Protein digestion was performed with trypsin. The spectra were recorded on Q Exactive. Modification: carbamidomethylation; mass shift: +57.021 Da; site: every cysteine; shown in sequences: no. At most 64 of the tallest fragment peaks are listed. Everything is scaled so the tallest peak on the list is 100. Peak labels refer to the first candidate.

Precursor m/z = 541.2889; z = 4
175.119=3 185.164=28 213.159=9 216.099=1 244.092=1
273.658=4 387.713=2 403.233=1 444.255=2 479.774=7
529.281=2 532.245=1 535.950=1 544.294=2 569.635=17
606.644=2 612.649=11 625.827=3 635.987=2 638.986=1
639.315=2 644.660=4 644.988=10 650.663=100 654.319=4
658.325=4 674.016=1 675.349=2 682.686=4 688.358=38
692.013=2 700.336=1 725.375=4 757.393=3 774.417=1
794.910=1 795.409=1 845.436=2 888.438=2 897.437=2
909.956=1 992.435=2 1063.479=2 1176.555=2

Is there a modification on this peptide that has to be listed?
No, nothing to report.

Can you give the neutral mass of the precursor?
2161.126 Da, from (m/z − 1.00728) × 4.

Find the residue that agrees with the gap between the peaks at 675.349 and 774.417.
The spacing comes out at 99.068. That corresponds to valine (V), residue mass 99.068.

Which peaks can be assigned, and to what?
mz,ion
175.119,y1
273.658,y4++
675.349,y5
774.417,y6
387.713,y6++
444.255,y7++
479.774,y8++
544.294,y9++
625.827,y10++
725.375,y12++
535.950,y13+++
569.635,y14+++
612.649,y15+++
650.663,y16+++
688.358,y17+++
213.159,b2
529.281,y4-NH3
658.325,y5-NH3
757.393,y6-NH3
794.910,y13-NH3++
845.436,y14-NH3++
909.956,y15-NH3++
185.164,a2
216.099,int(TN)
244.092,int(NE)
795.409,y13-NH3++ iso1

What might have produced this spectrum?
VLNETRAQYEALVETNRR
Probability: 99%
Other candidates: none found

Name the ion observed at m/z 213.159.
The m/z 213.159 peak is b2, meaning the first 2 residues (VL), charge 1+.

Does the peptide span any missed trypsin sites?
The number of missed sites is 2: after R6 and R17.